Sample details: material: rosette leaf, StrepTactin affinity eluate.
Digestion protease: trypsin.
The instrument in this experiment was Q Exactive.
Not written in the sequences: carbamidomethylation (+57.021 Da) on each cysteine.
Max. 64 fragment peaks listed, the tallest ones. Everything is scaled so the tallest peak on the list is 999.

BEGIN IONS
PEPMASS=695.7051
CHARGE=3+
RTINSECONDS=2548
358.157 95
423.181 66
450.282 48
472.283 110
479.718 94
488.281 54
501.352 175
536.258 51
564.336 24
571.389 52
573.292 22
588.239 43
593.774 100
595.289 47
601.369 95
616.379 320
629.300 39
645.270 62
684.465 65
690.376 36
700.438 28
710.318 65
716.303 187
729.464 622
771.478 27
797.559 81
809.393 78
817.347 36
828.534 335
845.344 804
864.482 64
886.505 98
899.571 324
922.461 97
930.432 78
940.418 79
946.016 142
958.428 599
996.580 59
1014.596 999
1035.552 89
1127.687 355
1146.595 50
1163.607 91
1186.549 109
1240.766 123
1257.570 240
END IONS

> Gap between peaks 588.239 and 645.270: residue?
The difference is 57.031, which corresponds to glycine (G), residue mass 57.021.

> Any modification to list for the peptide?
No reportable modification.

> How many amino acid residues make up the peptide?
19 amino acid residues.

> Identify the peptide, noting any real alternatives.
#1 GHYTEGAELIDAVLDVVRK [0.99]

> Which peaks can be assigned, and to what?
y9 1014.60; b8 845.34; y6 729.46; b9 958.43; y10 1127.69; y7 828.53; y8 899.57; y5 616.38; b12 1257.57; b7 716.30; y4 501.35; y17^2 946.02; y11 1240.77; b11 1186.55; b11^2 593.77; b9^2 479.72; b9-H2O 940.42; a9 930.43; b8^2 423.18; y16^2 864.48; b6 645.27; y9-H2O 996.58; b10^2 536.26; b5 588.24; b12^2 629.30; a8 817.35

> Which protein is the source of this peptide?
Tubulin beta-6 chain (TUBB6, P29514), residues 104 to 122; number of other genes with the same peptide: 4.

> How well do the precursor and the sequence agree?
+1.6 ppm, based on a calculated m/z of 695.7040.